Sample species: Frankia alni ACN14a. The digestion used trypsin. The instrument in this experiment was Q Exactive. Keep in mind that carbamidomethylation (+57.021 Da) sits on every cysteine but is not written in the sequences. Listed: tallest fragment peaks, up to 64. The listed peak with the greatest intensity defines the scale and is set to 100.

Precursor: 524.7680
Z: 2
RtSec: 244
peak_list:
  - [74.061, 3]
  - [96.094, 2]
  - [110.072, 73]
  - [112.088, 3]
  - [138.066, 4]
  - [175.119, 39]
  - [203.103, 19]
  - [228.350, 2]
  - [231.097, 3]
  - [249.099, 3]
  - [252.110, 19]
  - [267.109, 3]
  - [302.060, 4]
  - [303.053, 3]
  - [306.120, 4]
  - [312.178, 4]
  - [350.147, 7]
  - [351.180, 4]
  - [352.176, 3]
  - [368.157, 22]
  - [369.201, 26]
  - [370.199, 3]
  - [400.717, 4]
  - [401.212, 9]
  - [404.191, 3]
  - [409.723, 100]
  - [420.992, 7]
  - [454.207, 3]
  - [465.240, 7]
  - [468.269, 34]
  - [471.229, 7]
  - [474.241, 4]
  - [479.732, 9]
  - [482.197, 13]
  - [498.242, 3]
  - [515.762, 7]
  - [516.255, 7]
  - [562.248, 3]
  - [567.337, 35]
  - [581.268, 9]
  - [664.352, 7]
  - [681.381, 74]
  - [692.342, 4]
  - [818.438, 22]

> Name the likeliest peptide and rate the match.
  TEHNVVGHR, 99%

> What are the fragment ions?
409.723 y7++, 681.381 y6, 110.072 imm(H), 175.119 y1, 567.337 y5, 468.269 y4, 369.201 y3, 368.157 b3, 818.438 y7, 252.110 internal HN, 203.103 a2, 482.197 b4, 401.212 y7-NH3++, 581.268 b5, 515.762 p-H2O++, 465.240 y8-H2O++, 664.352 y6-NH3, 350.147 b3-H2O, 516.255 p-NH3++, 474.241 y8++, 312.178 y2, 351.180 internal HNV, 231.097 b2, 112.088 imm(R-NH3), 454.207 a4, 352.176 y3-NH3, 74.061 a1, 267.109 internal EH, 249.099 internal EH-H2O

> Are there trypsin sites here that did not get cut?
It has none.

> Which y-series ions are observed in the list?
y1, y2, y3, y4, y5, y6, y7 and y8.